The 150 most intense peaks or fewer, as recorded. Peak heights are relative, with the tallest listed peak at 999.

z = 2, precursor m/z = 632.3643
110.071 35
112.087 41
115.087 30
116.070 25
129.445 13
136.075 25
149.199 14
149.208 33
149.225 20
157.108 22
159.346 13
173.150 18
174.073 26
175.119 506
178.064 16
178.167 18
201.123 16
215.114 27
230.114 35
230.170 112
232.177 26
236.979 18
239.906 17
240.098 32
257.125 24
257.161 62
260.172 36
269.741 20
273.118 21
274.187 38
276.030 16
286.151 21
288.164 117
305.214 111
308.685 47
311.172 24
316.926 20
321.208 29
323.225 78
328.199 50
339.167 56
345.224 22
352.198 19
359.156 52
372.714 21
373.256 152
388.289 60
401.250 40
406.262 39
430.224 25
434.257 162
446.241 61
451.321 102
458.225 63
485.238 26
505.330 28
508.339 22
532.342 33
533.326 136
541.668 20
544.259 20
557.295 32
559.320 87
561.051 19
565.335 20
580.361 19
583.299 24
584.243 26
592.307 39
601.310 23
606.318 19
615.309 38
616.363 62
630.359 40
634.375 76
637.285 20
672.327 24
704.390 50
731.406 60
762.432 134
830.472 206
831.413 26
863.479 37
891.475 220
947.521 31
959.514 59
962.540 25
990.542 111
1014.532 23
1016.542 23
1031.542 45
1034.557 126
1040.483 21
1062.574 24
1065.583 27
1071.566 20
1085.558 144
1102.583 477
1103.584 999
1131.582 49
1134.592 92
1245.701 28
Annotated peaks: y1 at 175.119, y2 at 274.187, y3 at 373.256, y5 at 630.359, y6 at 731.406, y7 at 830.472, b1 at 434.257, b2 at 533.326, b3 at 634.375, b4 at 762.432, b5 at 891.475, b6 at 990.542, y1-H2O at 157.108, y2-NH3 at 257.161, b3-H2O at 616.363, a1 at 406.262, a2 at 505.330, a5 at 863.479, internal-TQE at 359.156, internal-VTQE at 458.225, R-NH3 immonium at 112.087, whole tag at 305.214
ID: (tmtpro)-EVTQEVVR - 0.99
Modifications: a TMTpro tag on the N-terminus
Monoisotopic mass: 1262.7155 Da
Error: -1.2 ppm
Share of listed intensity explained: 36%
Backbone bonds with an ion: 7 of 7
From protein: Envoplakin (Evpl, Q9D952)
Protein positions: 1253-1260
Order not shown by the fragments: none

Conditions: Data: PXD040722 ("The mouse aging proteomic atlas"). Derived from Mus musculus. Sample details: strain: C57BL/6J; genotype: wild type; mixed in run: ages 6, 15, 24 and 30 months. The digesting enzyme was trypsin. What were the spectra measured on? Orbitrap Fusion Lumos.